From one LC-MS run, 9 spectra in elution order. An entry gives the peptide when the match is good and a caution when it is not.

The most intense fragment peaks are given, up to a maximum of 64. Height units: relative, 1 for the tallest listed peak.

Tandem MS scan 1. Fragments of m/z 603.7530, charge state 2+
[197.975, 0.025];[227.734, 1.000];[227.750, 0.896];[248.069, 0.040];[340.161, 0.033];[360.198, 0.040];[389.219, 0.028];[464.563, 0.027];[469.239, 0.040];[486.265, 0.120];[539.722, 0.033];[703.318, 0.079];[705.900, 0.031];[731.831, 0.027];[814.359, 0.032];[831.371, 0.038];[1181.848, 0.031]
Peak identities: 469.239 y4-NH3; 486.265 y4; 539.722 y9 2+; 703.318 y6; 831.371 y7
Candidate sequences:
- GASC[+57.0215]QGC[+57.0215]PNQK	fairly high
Calculated monoisotopic mass: 1205.4917 Da; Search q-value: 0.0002; Measured neutral mass: 1205.491 Da

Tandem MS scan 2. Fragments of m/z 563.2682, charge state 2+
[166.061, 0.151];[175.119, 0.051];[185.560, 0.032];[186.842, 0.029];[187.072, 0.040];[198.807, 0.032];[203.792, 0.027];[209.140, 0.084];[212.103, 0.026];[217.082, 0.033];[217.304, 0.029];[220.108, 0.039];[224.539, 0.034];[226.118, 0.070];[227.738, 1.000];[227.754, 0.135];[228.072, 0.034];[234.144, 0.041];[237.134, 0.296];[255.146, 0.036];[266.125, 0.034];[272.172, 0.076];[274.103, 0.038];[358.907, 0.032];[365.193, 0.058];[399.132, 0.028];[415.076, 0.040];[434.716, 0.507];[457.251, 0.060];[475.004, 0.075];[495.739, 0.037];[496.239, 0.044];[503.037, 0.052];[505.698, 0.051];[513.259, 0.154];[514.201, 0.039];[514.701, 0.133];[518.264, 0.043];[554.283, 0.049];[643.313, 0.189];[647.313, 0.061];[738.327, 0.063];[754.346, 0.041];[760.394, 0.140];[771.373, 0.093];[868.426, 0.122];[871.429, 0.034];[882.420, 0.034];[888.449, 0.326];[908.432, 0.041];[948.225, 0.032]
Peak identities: 175.119 y1; 255.146 y2-NH3; 272.172 y2; 434.716 y8 2+; 457.251 y4; 643.313 y6; 754.346 y7-NH3; 771.373 y7; 868.426 y8
Candidate sequences:
- AGEPQGEGQPR	high
Calculated monoisotopic mass: 1124.5210 Da; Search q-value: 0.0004; Measured neutral mass: 1124.522 Da
Probable second peptide in the scan: VHQLETQNR (2+, m/z 562.79): 237.134 b2; 365.193 b3; 518.264 y4; 647.313 y5; 760.394 y6; 888.449 y7

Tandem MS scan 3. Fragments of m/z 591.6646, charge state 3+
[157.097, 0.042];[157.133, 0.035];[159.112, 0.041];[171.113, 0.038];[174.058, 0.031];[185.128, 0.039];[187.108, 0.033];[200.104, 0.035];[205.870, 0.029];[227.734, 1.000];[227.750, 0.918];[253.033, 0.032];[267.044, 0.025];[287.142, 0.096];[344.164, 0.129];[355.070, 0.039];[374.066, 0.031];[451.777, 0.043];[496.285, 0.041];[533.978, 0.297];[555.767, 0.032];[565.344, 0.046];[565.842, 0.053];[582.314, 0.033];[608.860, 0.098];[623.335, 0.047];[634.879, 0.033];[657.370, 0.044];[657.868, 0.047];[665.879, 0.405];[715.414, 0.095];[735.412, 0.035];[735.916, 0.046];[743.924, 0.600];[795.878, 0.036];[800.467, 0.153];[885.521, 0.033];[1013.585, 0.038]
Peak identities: 174.058 b1; 287.142 b2; 344.164 b3; 451.777 y8 2+; 496.285 y14 3+; 533.978 y15 3+; 565.344 y10 2+; 565.842 y10 2+ isotope; 608.860 y11 2+; 657.370 y12-NH3 2+; 657.868 y12-NH3 2+ isotope; 665.879 y12 2+; 715.414 y13 2+; 735.412 y14-NH3 2+; 735.916 y14-NH3 2+ isotope; 743.924 y14 2+; 800.467 y15 2+; 885.521 y8-NH3; 1013.585 y9-NH3
Candidate sequences:
- [+42.0106]-MIGVNSVQSASKVRVR	fairly high
Calculated monoisotopic mass: 1771.9727 Da; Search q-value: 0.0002; Measured neutral mass: 1771.972 Da

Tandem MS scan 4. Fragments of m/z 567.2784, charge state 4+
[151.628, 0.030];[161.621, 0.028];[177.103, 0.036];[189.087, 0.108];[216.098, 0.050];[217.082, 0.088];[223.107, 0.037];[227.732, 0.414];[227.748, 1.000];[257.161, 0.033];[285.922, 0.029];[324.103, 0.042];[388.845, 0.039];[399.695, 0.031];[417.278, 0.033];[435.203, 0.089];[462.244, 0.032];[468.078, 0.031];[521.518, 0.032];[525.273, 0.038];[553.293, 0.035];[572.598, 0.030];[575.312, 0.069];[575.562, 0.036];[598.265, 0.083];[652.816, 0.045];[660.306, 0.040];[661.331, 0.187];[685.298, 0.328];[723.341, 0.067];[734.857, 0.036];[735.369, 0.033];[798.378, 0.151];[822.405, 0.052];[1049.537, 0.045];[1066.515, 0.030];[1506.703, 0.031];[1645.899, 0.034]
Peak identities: 189.087 a2; 217.082 b2; 257.161 y2-H2O; 399.695 y6 2+; 435.203 y3; 525.273 b9 2+; 598.265 y4; 652.816 b12-NH3 2+; 661.331 b12 2+; 685.298 y5; 723.341 b6; 734.857 b13 2+; 798.378 y6; 822.405 b7; 1049.537 b9
Candidate sequences:
- SEQLQHVVQSQGFISYC[+57.0215]QK	high
Calculated monoisotopic mass: 2265.0848 Da; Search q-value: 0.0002; Measured neutral mass: 2265.084 Da

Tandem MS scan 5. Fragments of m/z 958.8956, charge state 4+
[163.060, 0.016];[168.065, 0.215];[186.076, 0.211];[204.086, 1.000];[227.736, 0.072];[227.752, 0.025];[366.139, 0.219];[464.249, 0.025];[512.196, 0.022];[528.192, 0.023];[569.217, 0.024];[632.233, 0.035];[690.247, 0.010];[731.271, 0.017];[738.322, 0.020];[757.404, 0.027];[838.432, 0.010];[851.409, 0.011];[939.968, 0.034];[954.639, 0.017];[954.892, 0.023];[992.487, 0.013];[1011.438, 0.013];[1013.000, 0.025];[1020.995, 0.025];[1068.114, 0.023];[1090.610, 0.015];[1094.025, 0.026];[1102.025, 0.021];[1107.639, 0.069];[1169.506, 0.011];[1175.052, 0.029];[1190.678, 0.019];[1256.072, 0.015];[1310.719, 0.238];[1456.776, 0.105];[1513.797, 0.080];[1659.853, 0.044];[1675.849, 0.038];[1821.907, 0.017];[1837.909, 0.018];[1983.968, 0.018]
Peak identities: 464.249 y4; 632.233 b6; 738.322 y6; 851.409 y7; 954.639 p-NH3 4+; 954.892 p-NH3 4+ isotope; 1011.438 y8; 1169.506 y10
Candidate sequences:
- GAEC[+57.0215]DVPTNQC[+57.0215]IDVAC[+57.0215]SSHGTC[+57.0215]IMGTC[+57.0215]IC[+57.0215]NPGYK	low
Measured neutral mass: 3831.553 Da

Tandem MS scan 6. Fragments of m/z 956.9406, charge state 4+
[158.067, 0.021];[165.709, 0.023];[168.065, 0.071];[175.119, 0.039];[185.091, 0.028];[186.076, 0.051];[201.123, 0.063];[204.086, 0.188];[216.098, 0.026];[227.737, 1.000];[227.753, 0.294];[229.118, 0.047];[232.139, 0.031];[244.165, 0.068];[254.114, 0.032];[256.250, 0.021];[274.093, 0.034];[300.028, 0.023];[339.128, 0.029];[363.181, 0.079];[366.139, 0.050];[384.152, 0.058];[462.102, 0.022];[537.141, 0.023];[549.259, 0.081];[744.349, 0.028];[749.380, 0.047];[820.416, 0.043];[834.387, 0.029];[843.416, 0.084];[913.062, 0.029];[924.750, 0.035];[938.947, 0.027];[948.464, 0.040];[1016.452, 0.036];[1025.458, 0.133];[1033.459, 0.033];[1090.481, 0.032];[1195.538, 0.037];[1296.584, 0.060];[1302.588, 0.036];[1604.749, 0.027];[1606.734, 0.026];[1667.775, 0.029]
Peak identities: 175.119 y1; 201.123 a2; 229.118 b2; 232.139 y2; 363.181 y3; 384.152 int(PDGN); 549.259 y4; 744.349 b8; 749.380 y6; 820.416 y7; 843.416 b9; 948.464 y8; 1016.452 y19-H2O 2+; 1025.458 y19 2+; 1090.481 y9-H2O; 1195.538 y10; 1296.584 y11
Candidate sequences:
- DITSQAAGVLAQSSTSEEPDGNPSSVTSC[+57.0215]QASLWMGR	fairly high
Calculated monoisotopic mass: 3823.7265 Da; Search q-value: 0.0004; Measured neutral mass: 3823.733 Da

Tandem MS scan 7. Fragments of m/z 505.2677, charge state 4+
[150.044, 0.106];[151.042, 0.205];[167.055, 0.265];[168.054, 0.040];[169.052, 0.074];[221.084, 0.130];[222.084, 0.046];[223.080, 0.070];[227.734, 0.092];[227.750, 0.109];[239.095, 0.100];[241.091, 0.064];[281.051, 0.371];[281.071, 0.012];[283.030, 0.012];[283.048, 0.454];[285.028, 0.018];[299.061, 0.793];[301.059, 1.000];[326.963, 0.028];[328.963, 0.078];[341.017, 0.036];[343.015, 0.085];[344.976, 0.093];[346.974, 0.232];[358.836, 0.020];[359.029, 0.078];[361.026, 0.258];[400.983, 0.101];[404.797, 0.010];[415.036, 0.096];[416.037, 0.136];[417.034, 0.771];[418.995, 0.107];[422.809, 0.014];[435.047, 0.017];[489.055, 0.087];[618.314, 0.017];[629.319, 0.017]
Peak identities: 618.314 y11 2+; 629.319 y5
Candidate sequences:
- LGNTQGVISAFSTIMSVHR	low
Measured neutral mass: 2017.042 Da

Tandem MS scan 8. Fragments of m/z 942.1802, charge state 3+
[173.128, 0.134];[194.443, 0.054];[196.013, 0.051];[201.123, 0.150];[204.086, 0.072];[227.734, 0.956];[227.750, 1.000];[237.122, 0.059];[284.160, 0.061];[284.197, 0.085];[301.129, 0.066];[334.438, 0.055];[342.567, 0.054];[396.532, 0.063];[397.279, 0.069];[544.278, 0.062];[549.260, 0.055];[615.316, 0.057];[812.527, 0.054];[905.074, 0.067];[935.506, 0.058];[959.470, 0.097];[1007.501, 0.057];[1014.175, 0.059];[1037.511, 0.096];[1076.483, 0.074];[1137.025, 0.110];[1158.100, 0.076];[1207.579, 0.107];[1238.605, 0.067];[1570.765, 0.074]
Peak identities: 284.197 b3; 397.279 b4; 1037.511 y19 2+; 1158.100 y22 2+
Candidate sequences:
- VIALIGIASATDGVVTQFHSLPVEMQK	low
Measured neutral mass: 2823.519 Da

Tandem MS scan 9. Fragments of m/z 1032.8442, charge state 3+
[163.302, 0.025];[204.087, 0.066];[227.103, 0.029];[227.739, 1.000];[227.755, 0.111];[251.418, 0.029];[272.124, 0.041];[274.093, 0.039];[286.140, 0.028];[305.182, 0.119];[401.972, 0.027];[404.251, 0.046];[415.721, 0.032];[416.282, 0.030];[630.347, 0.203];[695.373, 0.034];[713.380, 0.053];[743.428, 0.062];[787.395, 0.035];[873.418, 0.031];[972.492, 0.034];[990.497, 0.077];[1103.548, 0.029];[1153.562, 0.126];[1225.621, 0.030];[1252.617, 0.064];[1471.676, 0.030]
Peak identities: 272.124 int(GDV); 286.140 b3; 305.182 y3; 404.251 y4; 630.347 y6; 695.373 b8-H2O; 713.380 b8; 743.428 y7; 972.492 y9-H2O; 990.497 y9; 1153.562 y10; 1252.617 y11
Candidate sequences:
- DGIGTVGISNFAQEALGDVVYC[+57.0215]SLPEVGTK	fairly high
Calculated monoisotopic mass: 3095.5121 Da; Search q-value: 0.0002; Measured neutral mass: 3095.511 Da

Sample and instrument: Enzyme used for proteolysis: trypsin. How were the ions fragmented? By HCD.